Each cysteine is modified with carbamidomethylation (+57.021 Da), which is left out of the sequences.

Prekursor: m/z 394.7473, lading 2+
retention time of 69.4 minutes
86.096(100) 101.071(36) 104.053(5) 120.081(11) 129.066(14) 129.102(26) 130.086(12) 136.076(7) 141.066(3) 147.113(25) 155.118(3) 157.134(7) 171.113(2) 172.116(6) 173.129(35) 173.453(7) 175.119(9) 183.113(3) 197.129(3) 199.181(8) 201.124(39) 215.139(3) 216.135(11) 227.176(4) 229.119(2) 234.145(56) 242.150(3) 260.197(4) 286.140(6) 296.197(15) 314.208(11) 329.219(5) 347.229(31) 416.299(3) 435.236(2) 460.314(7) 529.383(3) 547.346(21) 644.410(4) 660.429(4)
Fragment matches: 147.113 = y1 +K, 234.145 = y2 +S, 347.229 = y3 +L, 460.314 = y4 +I, 547.346 = y5 +S, 660.429 = y6 +L, 129.066 = b2 +GA, 242.150 = b3 +L, 129.102 = y1-H2O, 130.086 = y1-NH3, 216.135 = y2-H2O, 329.219 = y3-H2O, 101.071 = a2, 173.129 = int LS-CO, 183.113 = int LS-H2O, 199.181 = int IL-CO, 201.124 = int LS, 227.176 = int IL, 296.197 = int LSI-H2O, 314.208 = int LSI, 86.096 = imm(L/I)
ID: GALSILSK (confident)
Elemental formula: C35H65N9O11
Mass error: -0.4 ppm
Intensity explained: 84%
Backbone bonds with an ion: 6 of 7
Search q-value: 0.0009
Measured neutral mass: 787.480 Da

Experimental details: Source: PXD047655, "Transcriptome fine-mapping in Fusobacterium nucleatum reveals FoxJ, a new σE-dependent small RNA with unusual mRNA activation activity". Sampled organism(s): Fusobacterium nucleatum subsp. nucleatum ATCC 23726. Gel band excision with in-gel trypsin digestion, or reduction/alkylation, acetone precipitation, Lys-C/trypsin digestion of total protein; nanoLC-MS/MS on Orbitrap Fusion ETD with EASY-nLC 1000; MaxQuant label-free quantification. Sample conditions: strain: ATCC 23726; material: cells; genome: NZ_CP028109.1. Digestion protease: trypsin. Precursors were fragmented using HCD; instrument: Orbitrap Fusion.